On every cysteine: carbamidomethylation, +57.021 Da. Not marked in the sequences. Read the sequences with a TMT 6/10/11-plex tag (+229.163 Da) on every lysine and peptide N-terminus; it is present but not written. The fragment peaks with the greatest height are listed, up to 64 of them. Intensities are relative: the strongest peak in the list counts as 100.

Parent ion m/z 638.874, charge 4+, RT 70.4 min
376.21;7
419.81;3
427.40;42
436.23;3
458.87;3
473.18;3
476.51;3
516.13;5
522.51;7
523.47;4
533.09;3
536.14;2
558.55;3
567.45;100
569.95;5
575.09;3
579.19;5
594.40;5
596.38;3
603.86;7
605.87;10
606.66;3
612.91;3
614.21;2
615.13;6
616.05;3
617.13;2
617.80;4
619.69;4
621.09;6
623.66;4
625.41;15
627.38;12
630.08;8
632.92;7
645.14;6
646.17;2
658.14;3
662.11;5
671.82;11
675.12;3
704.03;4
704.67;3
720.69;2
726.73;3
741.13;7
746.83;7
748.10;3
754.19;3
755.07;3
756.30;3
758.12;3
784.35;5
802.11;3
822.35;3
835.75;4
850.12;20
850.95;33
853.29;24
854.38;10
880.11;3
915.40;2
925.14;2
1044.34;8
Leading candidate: SPQDEGLCLLKPPSVPK, probability 0.99
Modifications: only the fixed ones | Elemental formula: C106[13C]12H197N24[15N]3O32S | Theoretical neutral mass: 2551.4652 Da | Backbone bonds with an ion: 3 of 16 | Protein's organism: Mus musculus | Measured neutral mass: 2551.467 Da
Identified fragments:
427.40	y6++
850.95	b11++
853.29	y6
671.82	b10++
854.38	y6 iso1
605.87	y7++
376.21	y1

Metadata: The sample under study is from Mus musculus. The peptides come from proteins digested with trypsin. Dissociation method: CID. Fragment masses are of low resolution, good to about 0.5 m/z.